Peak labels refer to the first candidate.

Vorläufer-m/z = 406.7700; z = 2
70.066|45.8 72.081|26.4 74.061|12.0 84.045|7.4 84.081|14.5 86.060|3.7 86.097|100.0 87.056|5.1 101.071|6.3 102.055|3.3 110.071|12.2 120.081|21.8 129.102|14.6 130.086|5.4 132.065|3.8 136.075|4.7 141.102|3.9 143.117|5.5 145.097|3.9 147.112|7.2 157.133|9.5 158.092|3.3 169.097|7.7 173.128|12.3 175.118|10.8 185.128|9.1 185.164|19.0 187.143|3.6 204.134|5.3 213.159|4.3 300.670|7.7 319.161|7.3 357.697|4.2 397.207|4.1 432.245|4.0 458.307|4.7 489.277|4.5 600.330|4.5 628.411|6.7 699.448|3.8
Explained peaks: y1 +R = 175.118 | y4 +IVA = 458.307 | y6 +AV = 628.411 | y7 +A = 699.448 | b2 +IA = 185.128 | y1-NH3 = 158.092 | a2 = 157.133 | V immonium = 72.081 | L/I immonium = 86.097
Best hit: IAAVIVAR
Assignment confidence: 98%
Molecular formula: C37H69N11O9; Calculated monoisotopic mass: 811.5280 Da; Share of listed intensity explained: 39%; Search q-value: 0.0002; Protein: valine--tRNA ligase (PHATRDRAFT_21513, B7G3Y1); Protein's organism: Phaeodactylum tricornutum; Neutral mass: 811.525 Da

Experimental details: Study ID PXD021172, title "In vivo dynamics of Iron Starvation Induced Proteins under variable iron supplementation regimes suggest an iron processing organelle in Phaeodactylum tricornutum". The biological material was derived from Phaeodactylum tricornutum. Sample conditions: material: cells. The digest was prepared with trypsin. MS instrument: Q Exactive Plus.